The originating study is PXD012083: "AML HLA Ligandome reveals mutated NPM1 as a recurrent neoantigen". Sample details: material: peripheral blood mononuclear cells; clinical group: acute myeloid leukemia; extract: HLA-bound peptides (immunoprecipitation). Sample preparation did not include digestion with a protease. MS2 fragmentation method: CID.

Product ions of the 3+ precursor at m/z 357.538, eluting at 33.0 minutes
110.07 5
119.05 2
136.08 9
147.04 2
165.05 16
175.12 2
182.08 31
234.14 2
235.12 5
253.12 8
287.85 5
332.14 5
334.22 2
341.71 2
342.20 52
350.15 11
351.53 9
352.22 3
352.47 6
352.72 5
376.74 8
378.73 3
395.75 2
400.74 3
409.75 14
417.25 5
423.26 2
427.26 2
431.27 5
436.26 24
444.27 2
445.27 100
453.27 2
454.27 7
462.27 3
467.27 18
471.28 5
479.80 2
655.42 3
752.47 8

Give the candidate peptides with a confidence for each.
HPDKKIVAY
Confidence in the match: 99%

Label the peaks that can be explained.
y1 182.08
y2 253.12
y8²⁺ 467.27
b2 235.12
b3 350.15
b7²⁺ 409.75
b8²⁺ 445.27
y6-NH3²⁺ 352.72
b3-H2O 332.14
b7-H2O²⁺ 400.74
b8-H2O²⁺ 436.26
prec-H2O³⁺ 351.53
immonium H 110.07
immonium Y 136.08

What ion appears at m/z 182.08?
That peak, m/z 182.08, is y1: the last residue (Y), charge 1+.

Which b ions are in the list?
b2, b3, b7 and b8.

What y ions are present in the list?
y1, y2 and y8.

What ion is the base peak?
The ion b8²⁺ gives the peak at m/z 445.27; it corresponds to the first 8 residues (HPDKKIVA), charge 2+.